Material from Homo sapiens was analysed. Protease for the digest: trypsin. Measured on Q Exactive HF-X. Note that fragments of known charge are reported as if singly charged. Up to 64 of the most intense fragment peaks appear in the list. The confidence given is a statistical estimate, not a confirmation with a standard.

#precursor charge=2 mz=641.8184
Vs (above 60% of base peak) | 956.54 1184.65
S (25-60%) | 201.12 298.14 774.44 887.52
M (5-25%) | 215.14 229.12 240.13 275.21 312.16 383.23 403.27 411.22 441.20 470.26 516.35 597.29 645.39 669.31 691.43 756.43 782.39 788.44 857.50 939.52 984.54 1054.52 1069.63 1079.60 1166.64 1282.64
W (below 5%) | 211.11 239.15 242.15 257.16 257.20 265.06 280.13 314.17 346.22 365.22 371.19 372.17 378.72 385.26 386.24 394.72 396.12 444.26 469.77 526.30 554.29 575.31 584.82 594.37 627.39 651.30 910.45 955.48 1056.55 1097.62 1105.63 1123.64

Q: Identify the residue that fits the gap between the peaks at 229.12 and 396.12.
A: The residue mass of serine (S) with phosphorylation is 167.00, which matches the gap of 167.00.

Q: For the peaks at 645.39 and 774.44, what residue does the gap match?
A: Between the peaks lies a gap of 129.05, matching glutamate (E), for which the residue mass is 129.04.

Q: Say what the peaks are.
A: 275.21 -> y2 +KK, 403.27 -> y3 +Q, 516.35 -> y4 +I, 645.39 -> y5 +E, 774.44 -> y6 +E, 887.52 -> y7 +L, 444.26 -> y7++, 1054.52 -> y8 +S(ph), 229.12 -> b2 +DL, 396.12 -> b3 +S(ph), 257.20 -> y2-H2O, 385.26 -> y3-H2O, 386.24 -> y3-NH3, 627.39 -> y5-H2O, 756.43 -> y6-H2O, 378.72 -> y6-H2O++, 956.54 -> y8-H3PO4, 1069.63 -> y9-H3PO4, 211.11 -> b2-H2O, 298.14 -> b3-H3PO4, 411.22 -> b4-H3PO4, 669.31 -> b6-H3PO4, 782.39 -> b7-H3PO4, 910.45 -> b8-H3PO4, 201.12 -> a2, 1282.64 -> prec, 242.15 -> internal IQ, 257.16 -> internal QK, 371.19 -> internal EIQ, 372.17 -> internal LEE

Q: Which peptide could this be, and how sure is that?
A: DLS(ph)LEEIQKK 99%